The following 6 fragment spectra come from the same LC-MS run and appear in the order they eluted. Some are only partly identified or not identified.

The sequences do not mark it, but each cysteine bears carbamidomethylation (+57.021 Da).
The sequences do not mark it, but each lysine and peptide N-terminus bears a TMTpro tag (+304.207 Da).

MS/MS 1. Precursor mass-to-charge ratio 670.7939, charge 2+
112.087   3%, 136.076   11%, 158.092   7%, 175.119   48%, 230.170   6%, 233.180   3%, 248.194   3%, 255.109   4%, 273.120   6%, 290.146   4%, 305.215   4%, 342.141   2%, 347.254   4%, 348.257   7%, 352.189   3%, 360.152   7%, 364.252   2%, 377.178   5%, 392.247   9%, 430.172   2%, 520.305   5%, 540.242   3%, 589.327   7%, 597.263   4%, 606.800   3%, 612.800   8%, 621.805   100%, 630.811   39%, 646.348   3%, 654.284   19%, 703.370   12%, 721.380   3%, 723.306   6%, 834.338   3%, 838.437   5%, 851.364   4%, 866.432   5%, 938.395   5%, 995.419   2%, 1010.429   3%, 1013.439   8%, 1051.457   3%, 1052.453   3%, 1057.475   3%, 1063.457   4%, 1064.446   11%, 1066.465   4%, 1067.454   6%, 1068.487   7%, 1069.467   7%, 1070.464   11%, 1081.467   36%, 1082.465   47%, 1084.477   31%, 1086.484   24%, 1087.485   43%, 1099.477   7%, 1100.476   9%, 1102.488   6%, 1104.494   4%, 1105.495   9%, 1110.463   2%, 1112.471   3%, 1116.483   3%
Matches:
1) SQS[Phospho]GGYSDR: 0.99
Modifications: phosphorylation on S3
Formula: C45[13C]7H83N14[15N]2O23P
Calculated monoisotopic mass: 1339.5730 Da
Fragment assignments: 112.087: immonium R-NH3, 136.076: immonium Y, 158.092: y1-NH3, 175.119: y1, 273.120: y2-NH3, 290.146: y2, 305.215: cleaved tag, 360.152: y3-NH3, 364.252: a1, 377.178: y3, 392.247: b1, 520.305: b2, 540.242: y4, 589.327: b3-H3PO4, 597.263: y5, 621.805: parent-H3PO4 2+, 646.348: b4-H3PO4, 654.284: y6, 703.370: b5-H3PO4, 723.306: y7-H3PO4, 851.364: y8-H3PO4, 866.432: b6-H3PO4, 1068.487: b8-H3PO4

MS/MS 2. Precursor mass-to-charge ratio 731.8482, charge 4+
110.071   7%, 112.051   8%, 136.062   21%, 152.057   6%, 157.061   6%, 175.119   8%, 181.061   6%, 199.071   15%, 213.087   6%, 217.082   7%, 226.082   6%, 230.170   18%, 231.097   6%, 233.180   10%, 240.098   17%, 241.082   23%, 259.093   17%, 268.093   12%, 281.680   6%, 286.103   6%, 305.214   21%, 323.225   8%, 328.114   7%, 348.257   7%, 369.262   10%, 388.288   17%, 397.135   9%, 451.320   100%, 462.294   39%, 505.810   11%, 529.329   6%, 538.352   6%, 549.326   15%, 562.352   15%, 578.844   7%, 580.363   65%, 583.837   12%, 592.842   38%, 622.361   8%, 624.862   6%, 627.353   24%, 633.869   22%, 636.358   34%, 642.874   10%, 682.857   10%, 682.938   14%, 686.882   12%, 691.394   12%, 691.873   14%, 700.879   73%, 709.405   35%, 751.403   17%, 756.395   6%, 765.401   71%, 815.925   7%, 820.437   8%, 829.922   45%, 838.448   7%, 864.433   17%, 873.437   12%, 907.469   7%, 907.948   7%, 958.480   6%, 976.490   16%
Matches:
1) KADSSSSEEESSSS[Phospho]EEEK: 0.45
2) KADSSSSEEES[Phospho]SSSEEEK: 0.20
3) KADSSSSEEESS[Phospho]SSEEEK: 0.20
4) KADSSSSEEESSS[Phospho]SEEEK: 0.10
Fragment assignments (best match): 199.071: int SE-H2O, 217.082: int SE, 231.097: int EE-CO, 241.082: int EE-H2O, 259.093: int EE, 281.680: y2-H2O 2+, 305.214: cleaved tag, 369.262: b1 2+, 451.320: y1, 462.294: b3 2+, 505.810: b4 2+, 549.326: b5 2+, 562.352: y2-H2O, 580.363: y2, 583.837: b6-H2O 2+, 592.842: b6 2+, 627.353: b7-H2O 2+, 636.358: b7 2+, 691.394: y3-H2O, 691.873: b8-H2O 2+, 700.879: b8 2+, 709.405: y3, 756.395: b9-H2O 2+, 765.401: b9 2+, 820.437: y4-H2O, 829.922: b10 2+, 838.448: y4, 864.433: b11-H2O 2+, 873.437: b11 2+, 907.469: y5-H3PO4, 907.948: b12-H2O 2+

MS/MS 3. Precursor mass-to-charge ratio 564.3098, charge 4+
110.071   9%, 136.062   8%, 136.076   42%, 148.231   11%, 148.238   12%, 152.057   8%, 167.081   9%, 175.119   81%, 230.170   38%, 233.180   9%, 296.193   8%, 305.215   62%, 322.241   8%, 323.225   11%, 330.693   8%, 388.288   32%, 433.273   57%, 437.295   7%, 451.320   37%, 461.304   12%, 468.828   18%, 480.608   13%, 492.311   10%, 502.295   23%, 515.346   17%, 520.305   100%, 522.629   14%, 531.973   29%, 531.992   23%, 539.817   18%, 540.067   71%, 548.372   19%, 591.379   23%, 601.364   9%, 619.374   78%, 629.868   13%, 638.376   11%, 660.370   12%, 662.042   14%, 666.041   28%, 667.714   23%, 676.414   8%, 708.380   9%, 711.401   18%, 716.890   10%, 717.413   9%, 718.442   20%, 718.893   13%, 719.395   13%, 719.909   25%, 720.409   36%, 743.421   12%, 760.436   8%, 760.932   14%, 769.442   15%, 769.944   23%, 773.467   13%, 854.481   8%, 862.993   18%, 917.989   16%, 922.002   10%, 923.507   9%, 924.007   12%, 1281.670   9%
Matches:
1) QSVVYGGKS[Phospho]TIRDR: 0.95
Modifications: phosphorylation on S9
Formula: C82[13C]14H163N24[15N]4O31P
Calculated monoisotopic mass: 2253.2128 Da
Fragment assignments: 136.076: immonium Y, 175.119: y1, 305.215: cleaved tag, 330.693: y5 2+, 433.273: b1, 492.311: a2, 502.295: b2-H2O, 520.305: b2, 539.817: parent-H3PO4 4+, 591.379: a3, 601.364: b3-H2O, 619.374: b3, 638.376: y9-H3PO4 2+, 718.442: b4, 719.909: y10-H3PO4 2+, 720.409: y10-H3PO4 2+ iso1, 769.442: y11-H3PO4 2+, 769.944: y11-H3PO4 2+ iso1

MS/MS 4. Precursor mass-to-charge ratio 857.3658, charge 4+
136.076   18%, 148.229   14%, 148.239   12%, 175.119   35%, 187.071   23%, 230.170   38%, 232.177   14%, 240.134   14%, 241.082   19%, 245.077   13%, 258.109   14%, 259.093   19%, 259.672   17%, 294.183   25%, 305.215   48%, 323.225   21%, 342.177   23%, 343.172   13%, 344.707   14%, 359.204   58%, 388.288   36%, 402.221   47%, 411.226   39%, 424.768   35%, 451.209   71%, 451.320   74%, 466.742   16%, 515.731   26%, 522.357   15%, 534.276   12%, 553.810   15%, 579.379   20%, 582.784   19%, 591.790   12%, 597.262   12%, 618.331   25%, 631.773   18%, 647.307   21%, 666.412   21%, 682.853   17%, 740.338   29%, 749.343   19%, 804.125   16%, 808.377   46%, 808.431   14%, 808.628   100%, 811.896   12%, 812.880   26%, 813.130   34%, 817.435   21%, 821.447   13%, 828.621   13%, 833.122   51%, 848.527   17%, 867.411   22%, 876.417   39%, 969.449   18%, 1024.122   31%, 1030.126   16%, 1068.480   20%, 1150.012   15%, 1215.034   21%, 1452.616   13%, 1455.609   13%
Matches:
1) GRS[Phospho]TDEYS[Phospho]EADEEEEEEEGKPSR: 0.95
2) GRST[Phospho]DEYS[Phospho]EADEEEEEEEGKPSR: 0.05
Modifications: phosphorylation on S3 and phosphorylation on S8
Formula: C121[13C]14H212N32[15N]4O63P2
Calculated monoisotopic mass: 3425.4318 Da
Fragment assignments (best match): 136.076: immonium Y, 175.119: y1, 259.672: b2 2+, 294.183: b3-H3PO4 2+, 305.215: cleaved tag, 342.177: y3-NH3, 343.172: b3 2+, 344.707: b4-H3PO4 2+, 359.204: y3, 402.221: b5-H3PO4 2+, 424.768: y5 2+, 451.209: b5 2+, 466.742: b6-H3PO4 2+, 515.731: b6 2+, 553.810: y7 2+, 597.262: b7 2+, 618.331: y8 2+, 631.773: b8-H3PO4 2+, 682.853: y9 2+, 811.896: y11 2+, 848.527: y5, 867.411: y12-H2O 2+, 876.417: y12 2+, 969.449: y14 2+, 1068.480: y16-H3PO4 2+, 1150.012: y17-H3PO4 2+

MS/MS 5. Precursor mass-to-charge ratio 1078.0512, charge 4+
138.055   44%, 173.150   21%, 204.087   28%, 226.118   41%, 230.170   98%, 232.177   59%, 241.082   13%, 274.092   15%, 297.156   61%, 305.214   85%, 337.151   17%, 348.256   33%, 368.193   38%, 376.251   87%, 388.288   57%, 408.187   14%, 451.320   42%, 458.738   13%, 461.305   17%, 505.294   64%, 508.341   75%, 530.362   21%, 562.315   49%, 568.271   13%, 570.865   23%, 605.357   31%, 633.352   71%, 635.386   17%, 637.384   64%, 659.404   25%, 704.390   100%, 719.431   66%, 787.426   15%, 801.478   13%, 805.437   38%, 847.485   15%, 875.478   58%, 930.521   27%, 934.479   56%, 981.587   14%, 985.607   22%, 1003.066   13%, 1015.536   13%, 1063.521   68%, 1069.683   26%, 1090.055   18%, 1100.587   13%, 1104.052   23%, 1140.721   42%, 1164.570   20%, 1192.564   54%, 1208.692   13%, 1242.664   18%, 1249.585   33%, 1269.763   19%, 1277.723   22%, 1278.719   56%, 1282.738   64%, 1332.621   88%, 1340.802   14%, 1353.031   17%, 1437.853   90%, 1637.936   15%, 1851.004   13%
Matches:
1) AEGAATEEEGT[Phospho]PKESEPQAAAEPAEAKEGK: 0.70
2) AEGAATEEEGTPKES[Phospho]EPQAAAEPAEAKEGK: 0.30
Fragment assignments (best match): 226.118: int PQ, 297.156: int PQA, 305.214: cleaved tag, 348.256: a1, 368.193: int PQAA, 376.251: b1, 451.320: y1, 505.294: b2, 508.341: y2, 530.362: int PK, 562.315: b3, 568.271: int PQAAAE, 570.865: y5 2+, 605.357: a4, 633.352: b4, 635.386: y6 2+, 637.384: y3, 659.404: int PKE, 704.390: b5, 719.431: y8 2+, 787.426: b6-H2O, 801.478: int PAEAK, 805.437: b6, 875.478: int PKESE, 930.521: int PAEAKE, 934.479: b7, 1003.066: y14 2+, 1063.521: b8, 1069.683: y4, 1104.052: b16-H3PO4 2+, 1140.721: y5, 1164.570: a9, 1192.564: b9, 1249.585: b10, 1269.763: y6, 1332.621: b11-H3PO4, 1340.802: y7, 1437.853: y8, 1637.936: y10

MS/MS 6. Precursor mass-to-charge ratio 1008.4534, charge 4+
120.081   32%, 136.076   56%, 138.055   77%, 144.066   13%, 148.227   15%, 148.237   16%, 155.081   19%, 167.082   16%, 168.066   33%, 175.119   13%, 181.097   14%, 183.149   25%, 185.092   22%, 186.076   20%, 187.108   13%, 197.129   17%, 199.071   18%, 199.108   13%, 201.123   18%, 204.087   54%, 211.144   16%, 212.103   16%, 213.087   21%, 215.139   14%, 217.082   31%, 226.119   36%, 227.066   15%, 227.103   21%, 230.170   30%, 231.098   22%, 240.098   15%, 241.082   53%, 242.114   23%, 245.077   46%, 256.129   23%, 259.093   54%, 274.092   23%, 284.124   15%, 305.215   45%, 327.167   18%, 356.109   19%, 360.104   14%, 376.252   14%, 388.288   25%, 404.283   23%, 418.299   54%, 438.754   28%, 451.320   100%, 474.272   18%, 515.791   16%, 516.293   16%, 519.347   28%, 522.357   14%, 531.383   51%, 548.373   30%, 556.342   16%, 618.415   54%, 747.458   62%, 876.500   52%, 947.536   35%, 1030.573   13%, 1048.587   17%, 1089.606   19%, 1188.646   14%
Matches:
1) LTVEEATAS[Phospho]VSEGGGLQGISMKDSDEEDEEDD: 0.55
2) LTVEEATASVS[Phospho]EGGGLQGISMKDSDEEDEEDD: 0.10
3) LTVEEATASVSEGGGLQGIS[Phospho]MKDSDEEDEEDD: 0.05
4) LTVEEAT[Phospho]ASVSEGGGLQGISMKDSDEEDEEDD: 0.05
Fragment assignments (best match): 305.215: cleaved tag, 360.104: y3-H2O, 418.299: b1, 519.347: b2, 618.415: b3, 747.458: b4, 876.500: b5, 947.536: b6, 1030.573: b7-H2O, 1048.587: b7, 1188.646: b9-H3PO4

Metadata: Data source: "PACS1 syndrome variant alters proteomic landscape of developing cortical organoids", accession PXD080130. The sample analysed here came from Homo sapiens. Sample details: material: cortical organoids. Proteins were cut into peptides with trypsin. Setup: Orbitrap Fusion Lumos, HCD.